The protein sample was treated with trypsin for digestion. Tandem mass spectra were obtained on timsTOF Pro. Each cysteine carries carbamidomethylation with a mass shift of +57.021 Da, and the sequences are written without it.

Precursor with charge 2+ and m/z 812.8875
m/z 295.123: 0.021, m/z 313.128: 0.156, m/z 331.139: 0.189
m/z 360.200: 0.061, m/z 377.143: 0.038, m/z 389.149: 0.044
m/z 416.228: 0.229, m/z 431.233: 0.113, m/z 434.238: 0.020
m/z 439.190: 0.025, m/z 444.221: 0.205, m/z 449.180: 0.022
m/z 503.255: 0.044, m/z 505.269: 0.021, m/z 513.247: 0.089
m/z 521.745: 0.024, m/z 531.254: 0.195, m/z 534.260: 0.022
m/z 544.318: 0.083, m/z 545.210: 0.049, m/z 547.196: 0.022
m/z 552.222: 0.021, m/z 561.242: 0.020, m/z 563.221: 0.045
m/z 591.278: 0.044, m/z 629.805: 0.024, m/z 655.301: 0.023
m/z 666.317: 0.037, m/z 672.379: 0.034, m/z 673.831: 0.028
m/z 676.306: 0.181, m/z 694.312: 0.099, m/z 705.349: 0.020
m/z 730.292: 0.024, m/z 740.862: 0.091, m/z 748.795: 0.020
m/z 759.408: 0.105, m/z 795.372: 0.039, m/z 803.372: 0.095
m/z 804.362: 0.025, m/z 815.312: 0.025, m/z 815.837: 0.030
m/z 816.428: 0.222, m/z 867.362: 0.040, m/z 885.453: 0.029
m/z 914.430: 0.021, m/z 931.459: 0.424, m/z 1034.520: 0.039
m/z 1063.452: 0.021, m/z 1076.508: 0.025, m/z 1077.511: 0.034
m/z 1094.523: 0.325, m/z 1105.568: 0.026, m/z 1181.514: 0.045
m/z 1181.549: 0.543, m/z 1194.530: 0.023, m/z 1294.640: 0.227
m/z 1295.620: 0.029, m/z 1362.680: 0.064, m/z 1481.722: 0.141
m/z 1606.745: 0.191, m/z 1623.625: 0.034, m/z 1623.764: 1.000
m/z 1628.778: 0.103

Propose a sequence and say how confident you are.
GSWISYN[Deamidated]GSQIAQGR (99%)

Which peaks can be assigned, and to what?
b3-H2O = 313.128 | b3 = 331.139 | y3 = 360.200 | a4 = 416.228 | y4 = 431.233 | b4 = 444.221 | b5-H2O = 513.247 | b5 = 531.254 | y5 = 544.318 | y11²⁺ = 591.278 | y6 = 672.379 | b6-H2O = 676.306 | b6 = 694.312 | y13²⁺ = 740.862 | y7 = 759.408 | precursor-NH3²⁺ = 804.362 | y8 = 816.428 | y9-NH3 = 914.430 | y9 = 931.459 | b10-H2O = 1063.452 | y10-H2O = 1076.508 | y10-NH3 = 1077.511 | y10 = 1094.523 | y11 = 1181.549 | b11 = 1194.530 | y12 = 1294.640

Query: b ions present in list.
b3, b4, b5, b6 and b11.

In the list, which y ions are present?
y3, y4, y5, y6, y7, y8, y9, y10, y11, y12 and y13.